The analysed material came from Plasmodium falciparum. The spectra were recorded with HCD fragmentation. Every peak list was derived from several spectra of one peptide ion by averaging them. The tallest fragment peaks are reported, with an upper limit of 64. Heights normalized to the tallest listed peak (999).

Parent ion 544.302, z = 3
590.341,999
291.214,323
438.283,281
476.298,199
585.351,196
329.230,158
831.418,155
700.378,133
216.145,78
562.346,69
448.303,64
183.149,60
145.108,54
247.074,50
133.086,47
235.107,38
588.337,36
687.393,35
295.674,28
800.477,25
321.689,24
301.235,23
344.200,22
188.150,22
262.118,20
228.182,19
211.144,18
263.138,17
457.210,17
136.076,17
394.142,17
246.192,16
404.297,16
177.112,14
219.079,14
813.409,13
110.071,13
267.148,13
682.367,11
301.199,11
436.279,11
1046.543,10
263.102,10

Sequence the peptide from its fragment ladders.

The neutral mass of the precursor (m/z 544.302, 3+) is 1629.884 Da.

Start at 19.018 (water plus a proton) and follow the y series from the C-terminus:
y1 291.214: +272.196 = K(+144.10)
y2 438.283: +147.069 = F
y3 585.351: +147.068 = F
y4 700.378: +115.027 = D
y5 831.418: +131.040 = M
Gap from the last y ion to MH+: 799.47 = unidentified residues

From a start of one proton (1.007), the b ions read from the N-terminal end:
b1 216.145: +215.138 = A with the terminal +144.10
b2 329.230: +113.085 = L/I
b3 476.298: +147.068 = F
b4 590.341: +114.043 = N
b5 687.393: +97.052 = P
b6 800.477: +113.084 = L/I
b8 1046.543: +246.066 = tentatively D + M, order unknown
Taking water and the last b ion from MH+ leaves 566.34 = unidentified residues

Match = [iTRAQ4plex]-ALFNPLMDFFK[iTRAQ4plex], mass (calc.) = 1629.883 Da. The masses do not tell L from I, so that choice is not read from the ladders.

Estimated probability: 99%
Annotated peaks: whole tag (145.11), int(PL-CO) (183.15), a1 (188.15), int(PL) (211.14), b1 (216.15), int(MD-CO) (219.08), int(DF-CO) (235.11), int(MD) (247.07), int(FN) (262.12), int(DF) (263.10), y1 (291.21), a2 (301.24), b2 (329.23), int(MDF) (394.14), y2 (438.28), a3 (448.30), int(PLMD) (457.21), b3 (476.30), a4 (562.35), y3 (585.35), b4 (590.34), y4-H2O (682.37), b5 (687.39), y4 (700.38), b6 (800.48), y5-H2O (813.41), y5 (831.42), b8 (1046.54)